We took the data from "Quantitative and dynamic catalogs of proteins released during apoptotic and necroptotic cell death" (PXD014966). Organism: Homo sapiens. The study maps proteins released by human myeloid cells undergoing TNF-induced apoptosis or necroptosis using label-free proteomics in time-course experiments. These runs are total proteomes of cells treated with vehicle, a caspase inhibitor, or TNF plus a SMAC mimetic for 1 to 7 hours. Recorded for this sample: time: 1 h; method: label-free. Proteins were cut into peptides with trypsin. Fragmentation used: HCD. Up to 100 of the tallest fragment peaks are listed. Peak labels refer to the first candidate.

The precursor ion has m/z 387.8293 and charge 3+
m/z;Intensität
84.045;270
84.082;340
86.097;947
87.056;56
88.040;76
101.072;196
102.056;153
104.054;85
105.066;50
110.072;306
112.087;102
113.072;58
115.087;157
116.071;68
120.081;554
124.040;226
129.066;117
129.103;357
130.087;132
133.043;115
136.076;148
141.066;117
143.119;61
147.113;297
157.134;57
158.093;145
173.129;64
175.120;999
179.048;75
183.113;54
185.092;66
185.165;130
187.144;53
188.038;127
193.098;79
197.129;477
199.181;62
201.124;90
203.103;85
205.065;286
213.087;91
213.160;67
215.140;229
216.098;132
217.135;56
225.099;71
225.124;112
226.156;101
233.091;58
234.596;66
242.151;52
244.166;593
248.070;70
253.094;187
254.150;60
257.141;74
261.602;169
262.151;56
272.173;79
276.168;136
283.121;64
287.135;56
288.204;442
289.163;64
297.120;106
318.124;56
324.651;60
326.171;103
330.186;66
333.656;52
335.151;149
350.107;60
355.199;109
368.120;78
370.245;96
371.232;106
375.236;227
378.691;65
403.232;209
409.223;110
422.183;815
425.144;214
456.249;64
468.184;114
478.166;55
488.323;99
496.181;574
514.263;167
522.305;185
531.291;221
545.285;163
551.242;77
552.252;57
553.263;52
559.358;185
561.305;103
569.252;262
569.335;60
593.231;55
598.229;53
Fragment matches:
175.120 → y1 +R
335.151 → y2 +C(cam)
422.183 → y3 +S
569.252 → y4 +F
333.656 → y5²⁺ +P
368.120 → b3 +DDH
425.144 → b4 +G
496.181 → b5 +A
593.231 → b6 +P
297.120 → b6²⁺
158.093 → y1-NH3
318.124 → y2-NH3
551.242 → y4-H2O
324.651 → y5-H2O²⁺
350.107 → b3-H2O
478.166 → b5-H2O
88.040 → a1
468.184 → a5
110.072 → imm. H
112.087 → imm. R-NH3
120.081 → imm. F
133.043 → imm. C(cam)
Best match: DDHGAPFSC(cam)R
Confidence in the match: firm, 99%
Modifications: carbamidomethylation on C9
Monoisotopic mass: 1160.4669 Da
Error: -0.7 ppm
Share of listed intensity explained: 31%
Bonds covered: 7 of 9
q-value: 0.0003
Protein match: Intercellular adhesion molecule 3 (ICAM3, P32942)
Precursor neutral mass: 1160.466 Da